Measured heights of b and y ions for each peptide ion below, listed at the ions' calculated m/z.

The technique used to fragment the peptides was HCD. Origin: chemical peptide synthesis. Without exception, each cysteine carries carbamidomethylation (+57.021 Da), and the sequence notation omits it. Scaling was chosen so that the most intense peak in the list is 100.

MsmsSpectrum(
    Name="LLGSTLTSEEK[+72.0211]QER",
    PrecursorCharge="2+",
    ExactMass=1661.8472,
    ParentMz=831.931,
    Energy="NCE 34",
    ms2=[(175.119, 75, "y1"), (227.175, 32, "b2"), (284.197, 15, "b3"), (304.162, 6, "y2"), (432.220, 10, "y3"), (472.277, 6, "b5"), (632.336, 17, "y4"), (761.379, 19, "y5"), (890.421, 14, "y6"), (977.453, 73, "y7"), (1078.501, 100, "y8"), (1191.585, 56, "y9"), (1292.633, 31, "y10"), (1359.700, 70, "b12"), (1379.665, 8, "y11"), (1436.686, 67, "y12")]
)

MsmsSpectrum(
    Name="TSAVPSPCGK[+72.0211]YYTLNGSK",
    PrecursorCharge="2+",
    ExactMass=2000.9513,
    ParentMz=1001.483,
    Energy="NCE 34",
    ms2=[(147.113, 8, "y1"), (189.087, 14, "b2"), (234.145, 6, "y2"), (260.124, 100, "b3"), (291.166, 16, "y3"), (359.193, 20, "b4"), (405.209, 18, "y4"), (456.245, 3, "b5"), (518.293, 9, "y5"), (619.341, 30, "y6"), (782.404, 24, "y7"), (945.468, 41, "y8"), (1145.584, 10, "y9"), (1202.605, 40, "y10")]
)

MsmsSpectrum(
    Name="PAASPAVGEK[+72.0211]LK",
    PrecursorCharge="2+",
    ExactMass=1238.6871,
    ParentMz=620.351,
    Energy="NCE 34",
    ms2=[(147.113, 14, "y1"), (169.097, 63, "b2"), (240.134, 41, "b3"), (260.197, 5, "y2"), (327.166, 34, "b4"), (457.271, 11, "y8 2+"), (460.313, 12, "y3"), (495.256, 2, "b6"), (589.356, 5, "y4"), (646.377, 30, "y5"), (745.445, 21, "y6"), (816.483, 15, "y7"), (913.535, 100, "y8"), (1000.567, 30, "y9"), (1071.604, 39, "y10"), (1142.642, 24, "y11")]
)

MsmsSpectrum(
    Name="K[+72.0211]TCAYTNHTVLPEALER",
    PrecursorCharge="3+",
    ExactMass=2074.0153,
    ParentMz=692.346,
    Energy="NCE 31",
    ms2=[(175.119, 40, "y1"), (209.126, 1, "y3 2+"), (302.171, 55, "b2"), (357.693, 15, "y6 2+"), (456.200, 2, "b7 2+"), (462.202, 1, "b3"), (488.283, 20, "y4"), (533.239, 2, "b4"), (582.822, 14, "y10 2+"), (617.325, 9, "y5"), (639.844, 9, "y11 2+"), (690.367, 13, "y12 2+"), (714.378, 100, "y6"), (771.899, 7, "y13 2+"), (807.418, 5, "y14 2+"), (827.462, 45, "y7"), (829.896, 2, "b14 2+"), (926.531, 40, "y8"), (937.957, 2, "y16 2+"), (1027.578, 31, "y9"), (1048.452, 2, "b8"), (1164.637, 12, "y10"), (1278.680, 3, "y11"), (1379.728, 4, "y12")]
)

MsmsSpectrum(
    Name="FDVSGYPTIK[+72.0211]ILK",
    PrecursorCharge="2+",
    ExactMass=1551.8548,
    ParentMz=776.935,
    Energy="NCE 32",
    ms2=[(147.113, 11, "y1"), (260.197, 23, "y2"), (263.103, 34, "b2"), (362.171, 14, "b3"), (373.281, 5, "y3"), (442.794, 10, "y7 2+"), (449.203, 4, "b4"), (506.225, 6, "b5"), (573.397, 20, "y4"), (669.288, 7, "b6"), (787.529, 10, "y6"), (884.582, 100, "y7"), (1047.645, 7, "y8"), (1104.666, 16, "y9"), (1191.698, 29, "y10")]
)

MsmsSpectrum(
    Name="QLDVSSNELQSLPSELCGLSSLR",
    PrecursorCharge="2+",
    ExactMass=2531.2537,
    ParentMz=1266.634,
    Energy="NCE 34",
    ms2=[(175.119, 24, "y1"), (242.150, 15, "b2"), (288.203, 6, "y2"), (357.177, 31, "b3"), (375.235, 12, "y3"), (456.245, 8, "b4"), (462.267, 17, "y4"), (632.373, 12, "y6"), (792.403, 13, "y7"), (905.487, 16, "y8"), (1202.605, 12, "y22 2+"), (1218.615, 100, "y11"), (1331.699, 12, "y12"), (1418.731, 37, "y13"), (1546.789, 12, "y14")]
)

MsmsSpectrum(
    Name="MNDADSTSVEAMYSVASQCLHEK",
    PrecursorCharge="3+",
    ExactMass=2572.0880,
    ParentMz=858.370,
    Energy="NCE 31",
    ms2=[(147.113, 75, "y1"), (246.091, 59, "b2"), (276.155, 45, "y2"), (361.118, 56, "b3"), (413.214, 69, "y3"), (432.155, 10, "b4"), (451.213, 8, "y7 2+"), (526.298, 61, "y4"), (547.182, 23, "b5"), (686.329, 42, "y5"), (726.834, 15, "y12 2+"), (762.353, 27, "y13 2+"), (822.293, 2, "b8"), (826.874, 20, "y14 2+"), (876.408, 10, "y15 2+"), (901.420, 68, "y7"), (919.924, 2, "y16 2+"), (921.362, 17, "b9"), (970.448, 11, "y17 2+"), (972.457, 100, "y8"), (1013.964, 18, "y18 2+"), (1050.404, 7, "b10"), (1071.525, 41, "y9"), (1106.996, 28, "y20 2+"), (1121.442, 10, "b11"), (1164.510, 8, "y21 2+"), (1221.531, 2, "y22 2+"), (1321.620, 84, "y11"), (1452.661, 42, "y12"), (1652.741, 9, "y14"), (1838.841, 12, "y16")]
)

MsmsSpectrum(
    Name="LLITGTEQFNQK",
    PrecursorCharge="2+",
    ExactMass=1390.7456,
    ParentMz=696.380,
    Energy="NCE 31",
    ms2=[(147.113, 64, "y1"), (227.175, 100, "b2"), (275.171, 14, "y2"), (340.259, 10, "b3"), (389.214, 39, "y3"), (397.196, 2, "y6 2+"), (536.283, 35, "y4"), (639.838, 9, "y11 2+"), (793.384, 17, "y6"), (894.432, 22, "y7"), (951.453, 19, "y8"), (1003.546, 3, "b9"), (1052.501, 40, "y9"), (1165.585, 23, "y10"), (1278.669, 2, "y11")]
)

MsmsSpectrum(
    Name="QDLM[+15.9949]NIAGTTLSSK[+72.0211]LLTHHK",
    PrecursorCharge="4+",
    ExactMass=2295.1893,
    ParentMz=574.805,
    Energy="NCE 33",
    ms2=[(147.113, 21, "y1"), (244.093, 9, "b2"), (284.172, 39, "y2"), (357.177, 31, "b3"), (421.231, 28, "y3"), (474.785, 6, "y7 2+"), (504.212, 48, "b4"), (518.301, 8, "y8 2+"), (522.278, 49, "y4"), (561.817, 37, "y9 2+"), (618.255, 97, "b5"), (618.359, 31, "y10 2+"), (635.362, 39, "y5"), (668.883, 40, "y11 2+"), (719.407, 10, "y12 2+"), (731.339, 11, "b6"), (747.917, 86, "y13 2+"), (783.436, 90, "y14 2+"), (948.562, 21, "y7"), (1035.595, 45, "y8"), (1122.627, 100, "y9"), (1235.711, 19, "y10"), (1336.758, 6, "y11")]
)

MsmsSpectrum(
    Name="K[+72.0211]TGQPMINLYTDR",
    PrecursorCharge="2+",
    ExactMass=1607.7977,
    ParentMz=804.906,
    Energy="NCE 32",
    ms2=[(175.119, 16, "y1"), (290.146, 3, "y2"), (302.171, 40, "b2"), (359.193, 15, "b3"), (391.194, 9, "y3"), (391.196, 9, "y6 2+"), (471.739, 1, "b8 2+"), (487.251, 17, "b4"), (554.257, 10, "y4"), (561.784, 7, "y9 2+"), (584.304, 2, "b5"), (625.814, 1, "y10 2+"), (660.337, 1, "b11 2+"), (667.341, 4, "y5"), (715.344, 1, "b6"), (781.384, 16, "y6"), (828.428, 2, "b7"), (894.468, 7, "y7"), (942.471, 1, "b8"), (1025.508, 5, "y8"), (1055.555, 1, "b9"), (1122.561, 100, "y9"), (1218.619, 1, "b10"), (1250.620, 3, "y10"), (1307.641, 25, "y11"), (1408.689, 6, "y12"), (1434.693, 1, "b12")]
)

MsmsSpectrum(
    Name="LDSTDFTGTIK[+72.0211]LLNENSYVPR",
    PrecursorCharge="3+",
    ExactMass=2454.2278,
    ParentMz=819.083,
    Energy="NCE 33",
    ms2=[(175.119, 29, "y1"), (186.124, 4, "y3 2+"), (229.118, 26, "b2"), (272.172, 98, "y2"), (311.171, 5, "y5 2+"), (316.150, 6, "b3"), (371.240, 23, "y3"), (532.225, 7, "b5"), (534.303, 16, "y4"), (621.336, 25, "y5"), (679.293, 5, "b6"), (735.378, 48, "y6"), (780.341, 3, "b7"), (837.362, 2, "b8"), (864.421, 36, "y7"), (938.410, 6, "b9"), (978.464, 100, "y8"), (1051.494, 7, "b10"), (1091.548, 60, "y9"), (1092.539, 29, "b19 2+"), (1204.632, 41, "y10"), (1251.610, 6, "b11"), (1404.748, 17, "y11"), (1517.832, 2, "y12"), (1675.901, 2, "y14")]
)